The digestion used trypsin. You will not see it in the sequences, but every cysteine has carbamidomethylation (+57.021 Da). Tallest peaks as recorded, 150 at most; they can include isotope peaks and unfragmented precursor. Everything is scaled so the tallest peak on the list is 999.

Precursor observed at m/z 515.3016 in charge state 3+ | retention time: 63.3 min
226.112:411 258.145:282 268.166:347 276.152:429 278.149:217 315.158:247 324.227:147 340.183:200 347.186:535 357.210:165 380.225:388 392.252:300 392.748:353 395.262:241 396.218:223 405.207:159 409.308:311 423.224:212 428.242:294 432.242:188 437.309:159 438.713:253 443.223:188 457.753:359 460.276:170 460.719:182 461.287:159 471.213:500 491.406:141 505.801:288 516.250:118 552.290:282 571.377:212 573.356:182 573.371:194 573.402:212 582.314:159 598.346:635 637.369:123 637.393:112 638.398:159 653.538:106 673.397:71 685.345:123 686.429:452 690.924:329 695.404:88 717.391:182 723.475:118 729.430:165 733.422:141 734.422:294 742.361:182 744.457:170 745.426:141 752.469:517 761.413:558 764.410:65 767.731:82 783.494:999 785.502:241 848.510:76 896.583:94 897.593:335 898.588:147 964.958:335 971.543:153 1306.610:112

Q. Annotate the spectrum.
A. {"276.15": "y2 +EK", "347.19": "y3 +A", "460.28": "y4 +I", "573.36": "y5 +L", "686.43": "y6 +I", "783.49": "y7 +P", "392.25": "y7(2+)", "896.58": "y8 +L", "690.92": "y13(2+)", "405.21": "b4", "761.41": "b7 +DKL", "971.54": "b9 +PI", "258.15": "y2-18", "733.42": "a7", "324.23": "LPI internal", "357.21": "DKL internal", "437.31": "LPIL internal"}

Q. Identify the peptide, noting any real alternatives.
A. YGIADKLPILIAEK
Confidence in the match: firm

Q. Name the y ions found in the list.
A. y2, y3, y4, y5, y6, y7, y8 and y13.

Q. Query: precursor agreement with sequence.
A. Calculation gives m/z 515.3080, hence an error of -12.4 ppm.

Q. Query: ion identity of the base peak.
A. The ion observed at m/z 783.494 is y7. It represents the last 7 residues (PILIAEK), charge 1+.